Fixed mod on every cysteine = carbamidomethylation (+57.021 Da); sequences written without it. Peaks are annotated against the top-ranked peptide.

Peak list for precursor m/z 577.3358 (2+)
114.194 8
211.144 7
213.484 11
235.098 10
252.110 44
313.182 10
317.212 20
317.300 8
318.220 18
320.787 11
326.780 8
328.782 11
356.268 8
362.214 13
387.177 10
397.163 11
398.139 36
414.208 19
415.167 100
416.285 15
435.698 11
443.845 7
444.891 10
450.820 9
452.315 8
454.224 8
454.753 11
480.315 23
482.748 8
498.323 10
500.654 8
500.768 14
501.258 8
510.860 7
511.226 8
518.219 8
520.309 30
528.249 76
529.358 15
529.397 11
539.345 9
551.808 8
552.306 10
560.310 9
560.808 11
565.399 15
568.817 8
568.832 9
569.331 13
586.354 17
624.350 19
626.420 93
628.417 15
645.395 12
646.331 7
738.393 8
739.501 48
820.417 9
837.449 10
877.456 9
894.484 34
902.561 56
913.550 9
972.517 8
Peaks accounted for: y3 +GIK at 317.212, y4 +V at 416.285, y5 +L at 529.358, y6 +P at 626.420, y7 +I at 739.501, y8 +Y at 902.561, y9 2+ +H at 520.309, b2 +NH at 252.110, b3 +Y at 415.167, b4 +I at 528.249, b6 +PL at 738.393, b7 +V at 837.449, b8 +G at 894.484, b3-H2O at 397.163, b3-NH3 at 398.139, b4-NH3 at 511.226, b7-NH3 at 820.417, b8-NH3 at 877.456, a3 at 387.177, prec-NH3 2+ at 568.832, IP internal at 211.144, HYI internal at 414.208, PLVGI internal at 480.315
Plausible peptides: {"NHYIPLVGIK": 0.99}
PTMs: none
Chemical formula: C55H88N14O13
Theoretical neutral mass: 1152.6655 Da
Mass error: -7.3 ppm
Share of listed intensity explained: 62%
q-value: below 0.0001
Protein: Deubiquitinating protein VCPIP1 (VCPIP1, E1BCH9)
Position in protein: 354-363
Species: Bos taurus
Observed mass: 1152.657 Da

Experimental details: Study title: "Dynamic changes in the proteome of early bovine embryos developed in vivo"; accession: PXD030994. The sample comes from Bos taurus. The sample: strain: Holstein (donor dams); material: pooled embryos; setting: developed in vivo; time: 8-12 cell stage. Peptides were generated by digestion with trypsin. Acquired on timsTOF Pro.